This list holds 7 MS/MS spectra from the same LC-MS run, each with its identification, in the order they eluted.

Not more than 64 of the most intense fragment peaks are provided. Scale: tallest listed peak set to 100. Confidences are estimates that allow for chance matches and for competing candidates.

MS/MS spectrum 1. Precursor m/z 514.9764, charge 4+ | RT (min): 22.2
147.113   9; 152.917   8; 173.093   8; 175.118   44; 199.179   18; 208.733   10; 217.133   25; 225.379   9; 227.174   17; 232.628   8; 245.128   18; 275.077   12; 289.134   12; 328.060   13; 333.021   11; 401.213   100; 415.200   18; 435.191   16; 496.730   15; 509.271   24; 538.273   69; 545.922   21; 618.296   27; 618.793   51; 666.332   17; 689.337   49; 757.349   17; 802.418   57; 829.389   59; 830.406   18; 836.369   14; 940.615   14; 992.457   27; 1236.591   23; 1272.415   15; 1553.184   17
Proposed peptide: NC(cam)EQC(cam)KPFYYQHPER as its M+1 isotope
Match confidence: 90%
Other possibilities: nothing close
Monoisotopic mass: 2054.8727 Da; Protein: Laminin subunit beta-1 (LAMB1, P07942)
Assignments: y(1) at 175.118, PF-CO internal at 217.133, PF internal at 245.128, b(2) at 275.077, C(cam)K internal at 289.134, y(3) at 401.213, y(6)^2 at 415.200, y(7)^2 at 496.730, y(4) at 538.273, y(9)^2 at 618.793, y(5) at 666.332, y(6) at 829.389, PFYYQH internal at 836.369, y(7) at 992.457, y(9) at 1236.591

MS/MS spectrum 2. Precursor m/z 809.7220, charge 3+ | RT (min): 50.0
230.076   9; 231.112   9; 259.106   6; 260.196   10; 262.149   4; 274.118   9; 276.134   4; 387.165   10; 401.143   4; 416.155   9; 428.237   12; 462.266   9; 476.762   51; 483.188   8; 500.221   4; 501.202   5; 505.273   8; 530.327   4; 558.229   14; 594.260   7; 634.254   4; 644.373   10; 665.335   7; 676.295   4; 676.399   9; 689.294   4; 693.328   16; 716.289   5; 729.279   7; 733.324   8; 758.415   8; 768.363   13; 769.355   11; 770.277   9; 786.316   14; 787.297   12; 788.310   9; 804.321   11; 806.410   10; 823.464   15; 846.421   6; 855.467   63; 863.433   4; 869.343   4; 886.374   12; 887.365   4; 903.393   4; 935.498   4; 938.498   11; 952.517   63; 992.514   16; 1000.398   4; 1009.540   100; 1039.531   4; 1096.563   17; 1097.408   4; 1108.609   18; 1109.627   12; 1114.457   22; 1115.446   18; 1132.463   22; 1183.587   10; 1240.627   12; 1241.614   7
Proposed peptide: QFQNGNDVNDWVGPPNNNGVIK as its M+1 isotope
Match confidence: 90%
Other possibilities: nothing close
Monoisotopic mass: 2425.1411 Da
Assignments: ND internal at 230.076, b(2)-NH3 at 259.106, y(2) at 260.196, b(2) at 276.134, b(3)-NH3 at 387.165, NGND internal at 401.143, NDW internal at 416.155, y(8)^2 at 428.237, y(9)^2 at 476.762, b(4)-H2O at 500.221, y(10)^2 at 505.273, y(5) at 530.327, b(5)-NH3 at 558.229, PPNNNG internal at 594.260, y(6) at 644.373, b(6) at 689.294, y(7) at 758.415, b(7)-H2O at 786.316, b(7)-NH3 at 787.297, b(7) at 804.321, y(8) at 855.467, b(8)-NH3 at 886.374, b(8) at 903.393, y(9)-NH3 at 935.498, y(9) at 952.517, y(10)-NH3 at 992.514, y(10) at 1009.540, y(11) at 1108.609, b(10)-H2O at 1114.457, b(10)-NH3 at 1115.446, b(10) at 1132.463

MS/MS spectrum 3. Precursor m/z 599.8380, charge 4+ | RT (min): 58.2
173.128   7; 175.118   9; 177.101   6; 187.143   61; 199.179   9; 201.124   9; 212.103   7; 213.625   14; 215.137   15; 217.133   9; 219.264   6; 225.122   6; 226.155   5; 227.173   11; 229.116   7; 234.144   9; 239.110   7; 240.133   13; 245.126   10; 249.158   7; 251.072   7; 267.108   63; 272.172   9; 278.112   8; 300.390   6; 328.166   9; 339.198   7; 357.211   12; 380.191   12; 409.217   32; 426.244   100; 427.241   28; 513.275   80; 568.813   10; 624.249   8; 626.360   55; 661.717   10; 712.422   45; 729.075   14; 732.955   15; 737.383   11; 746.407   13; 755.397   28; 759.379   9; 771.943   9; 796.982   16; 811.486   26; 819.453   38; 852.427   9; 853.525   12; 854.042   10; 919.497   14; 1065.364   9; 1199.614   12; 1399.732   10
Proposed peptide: KEVELIVQEKPFTVEISPGPR as its M+1 isotope
Match confidence: 90%
Other possibilities: nothing close
Monoisotopic mass: 2394.3159 Da; Protein: Vascular cell adhesion protein 1 (VCAM1, P19320)
Assignments: TV-CO internal at 173.128, y(1) at 175.118, LI-CO internal at 199.179, TV internal at 201.124, y(4)^2 at 213.625, PF-CO internal at 217.133, KP internal at 226.155, LI internal at 227.173, EV internal at 229.116, b(2)-H2O at 240.133, PF internal at 245.126, y(2) at 272.172, b(3)-H2O at 339.198, b(3) at 357.211, y(4)-NH3 at 409.217, y(4) at 426.244, y(5) at 513.275, y(6) at 626.360, b(6) at 712.422, y(7)-H2O at 737.383, y(7) at 755.397, b(7) at 811.486

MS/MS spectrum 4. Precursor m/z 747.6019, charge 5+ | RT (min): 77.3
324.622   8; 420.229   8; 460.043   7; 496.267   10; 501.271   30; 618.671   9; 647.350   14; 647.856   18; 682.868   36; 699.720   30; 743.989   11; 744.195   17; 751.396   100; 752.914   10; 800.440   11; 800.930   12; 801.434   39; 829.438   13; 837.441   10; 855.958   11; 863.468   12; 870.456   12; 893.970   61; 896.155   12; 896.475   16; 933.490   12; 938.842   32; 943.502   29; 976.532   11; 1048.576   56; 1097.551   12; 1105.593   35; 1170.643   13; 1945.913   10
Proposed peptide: EKAGFSWIEVTFKNPLVWVHASPEHVVVTRNR as its M+1 isotope
Match confidence: 90%
Other possibilities: nothing close
Monoisotopic mass: 3731.9689 Da; Protein: Inter-alpha-trypsin inhibitor heavy chain H4 (ITIH4, Q14624)
Assignments: y(13)^3 at 501.271, y(11)^2 at 647.350, y(11)^2 13C at 647.856, y(12)^2 at 682.868, prec-NH3^5 at 743.989, prec-NH3^5 13C at 744.195, y(13)^2 at 751.396, y(14)^2 at 800.930, y(14)^2 13C at 801.434, y(15)^2 at 893.970, y(24)^3 at 938.842, y(16)^2 at 943.502, y(25)^3 at 976.532, y(18)^2 at 1048.576, y(19)^2 at 1105.593

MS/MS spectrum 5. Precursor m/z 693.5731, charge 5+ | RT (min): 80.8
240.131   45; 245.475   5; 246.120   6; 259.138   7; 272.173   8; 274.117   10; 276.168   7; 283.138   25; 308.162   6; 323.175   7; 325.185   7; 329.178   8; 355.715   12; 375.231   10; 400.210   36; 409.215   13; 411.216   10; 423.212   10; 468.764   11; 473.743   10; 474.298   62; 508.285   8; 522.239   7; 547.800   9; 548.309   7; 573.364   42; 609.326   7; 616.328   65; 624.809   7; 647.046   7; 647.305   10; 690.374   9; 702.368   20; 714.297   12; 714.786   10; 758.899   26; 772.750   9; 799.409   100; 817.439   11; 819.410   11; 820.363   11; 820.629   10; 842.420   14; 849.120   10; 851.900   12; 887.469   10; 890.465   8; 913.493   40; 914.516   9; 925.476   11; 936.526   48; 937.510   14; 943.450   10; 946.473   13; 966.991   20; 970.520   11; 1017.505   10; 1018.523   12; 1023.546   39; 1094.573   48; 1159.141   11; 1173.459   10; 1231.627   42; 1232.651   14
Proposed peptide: EKAGFSWIEVTFKNPLVWVHASPEHVVVTR as its M+1 isotope
Match confidence: 90%
Other possibilities: nothing close
Monoisotopic mass: 3461.8248 Da; Protein: Inter-alpha-trypsin inhibitor heavy chain H4 (ITIH4, Q14624)
Assignments: b(2)-H2O at 240.131, SW-CO internal at 246.120, y(2)-NH3 at 259.138, SW internal at 274.117, y(2) at 276.168, NPL internal at 325.185, b(3) at 329.178, y(6)^2 at 355.715, y(3) at 375.231, y(11)^3 at 411.216, WVH internal at 423.212, y(8)^2 at 468.764, y(4) at 474.298, y(10)^2 at 547.800, y(5) at 573.364, y(16)^3 at 609.326, y(11)^2 at 616.328, b(11)^2 at 624.809, y(13)^2 at 758.899, y(20)^3 at 772.750, y(14)-H2O^2 at 799.409, b(14)^2 at 819.410, y(16)^2 at 913.493, y(8) at 936.526, y(17)^2 at 970.520, y(9) at 1023.546, y(10) at 1094.573, y(11) at 1231.627

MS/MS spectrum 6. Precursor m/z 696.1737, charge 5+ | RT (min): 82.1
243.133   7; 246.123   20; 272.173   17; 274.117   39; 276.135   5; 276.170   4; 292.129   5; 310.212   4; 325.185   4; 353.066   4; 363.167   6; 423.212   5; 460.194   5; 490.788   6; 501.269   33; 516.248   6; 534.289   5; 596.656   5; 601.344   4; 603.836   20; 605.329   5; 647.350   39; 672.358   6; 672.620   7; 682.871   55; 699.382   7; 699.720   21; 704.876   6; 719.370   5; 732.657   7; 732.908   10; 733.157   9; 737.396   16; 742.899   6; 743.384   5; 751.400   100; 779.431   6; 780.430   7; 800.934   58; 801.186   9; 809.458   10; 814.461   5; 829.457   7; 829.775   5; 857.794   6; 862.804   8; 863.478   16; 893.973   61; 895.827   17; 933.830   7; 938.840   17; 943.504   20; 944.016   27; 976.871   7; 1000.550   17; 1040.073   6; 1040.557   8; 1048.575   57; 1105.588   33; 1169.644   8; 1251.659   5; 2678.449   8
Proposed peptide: AGFSWIEVTFKNPLVWVHASPEHVVVTRNR as its M+1 isotope
Match confidence: 90%
Other possibilities: nothing close
Monoisotopic mass: 3474.8313 Da; Protein: Inter-alpha-trypsin inhibitor heavy chain H4 (ITIH4, Q14624)
Assignments: IE internal at 243.133, SW-CO internal at 246.123, SW internal at 274.117, b(3) at 276.135, FK internal at 276.170, GFS internal at 292.129, PLV internal at 310.212, NPL internal at 325.185, b(4) at 363.167, WVH internal at 423.212, y(8)^2 at 490.788, y(13)^3 at 501.269, y(14)^3 at 534.289, y(10)^2 at 603.836, y(11)^2 at 647.350, y(12)^2 at 682.871, y(18)^3 at 699.382, y(18)^3 13C at 699.720, y(19)^3 at 737.396, y(13)^2 at 751.400, y(14)^2 at 800.934, y(22)^3 at 862.804, y(15)^2 at 893.973, y(23)^3 at 895.827, y(24)^3 at 938.840, y(16)^2 at 943.504, y(18)^2 at 1048.575, y(19)^2 at 1105.588, y(20)^2 at 1169.644

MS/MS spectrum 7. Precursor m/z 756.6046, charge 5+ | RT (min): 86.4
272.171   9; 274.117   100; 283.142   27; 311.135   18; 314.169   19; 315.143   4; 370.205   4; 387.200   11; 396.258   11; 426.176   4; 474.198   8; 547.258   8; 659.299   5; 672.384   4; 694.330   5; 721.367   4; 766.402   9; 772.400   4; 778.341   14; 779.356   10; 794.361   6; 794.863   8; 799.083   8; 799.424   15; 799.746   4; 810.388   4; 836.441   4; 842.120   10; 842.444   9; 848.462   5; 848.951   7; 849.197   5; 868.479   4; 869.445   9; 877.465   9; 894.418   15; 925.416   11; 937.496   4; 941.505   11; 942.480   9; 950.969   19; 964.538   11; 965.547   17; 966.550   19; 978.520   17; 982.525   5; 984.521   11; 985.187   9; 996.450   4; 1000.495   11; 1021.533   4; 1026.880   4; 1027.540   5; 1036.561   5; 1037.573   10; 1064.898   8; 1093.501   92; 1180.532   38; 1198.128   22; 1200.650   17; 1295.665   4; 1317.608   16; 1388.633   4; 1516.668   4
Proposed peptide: SWLAELQQWLKPGLKVLSIAQAHSPAFSC(cam)EQVR as its M+1 isotope
Match confidence: 90%
Other possibilities: nothing close
Monoisotopic mass: 3776.9825 Da; Protein: Monocyte differentiation antigen CD14 (CD14, P08571)
Assignments: b(2) at 274.117, LAE internal at 314.169, QW internal at 315.143, LQQ internal at 370.205, b(3) at 387.200, LKPG internal at 396.258, y(9)^2 at 547.258, y(11)^2 at 659.299, y(6) at 778.341, y(14)^2 at 794.361, y(14)^2 13C at 794.863, y(22)^3 at 799.083, y(22)^3 13C at 799.424, y(16)^2 at 894.418, y(7) at 925.416, y(25)^3 at 941.505, y(17)^2 at 950.969, y(8) at 996.450, y(18)^2 at 1000.495, y(27)^3 at 1026.880, y(9) at 1093.501, y(10) at 1180.532, y(22)^2 at 1198.128, y(11) at 1317.608, y(12) at 1388.633, y(13) at 1516.668

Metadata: The sample derives from Homo sapiens. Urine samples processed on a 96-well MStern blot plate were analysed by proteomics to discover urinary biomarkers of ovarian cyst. The sample: material: urine; method: MStern blot, Q Exactive, 75 min gradient, DDA. Protease: trypsin. Fragmentation method: HCD.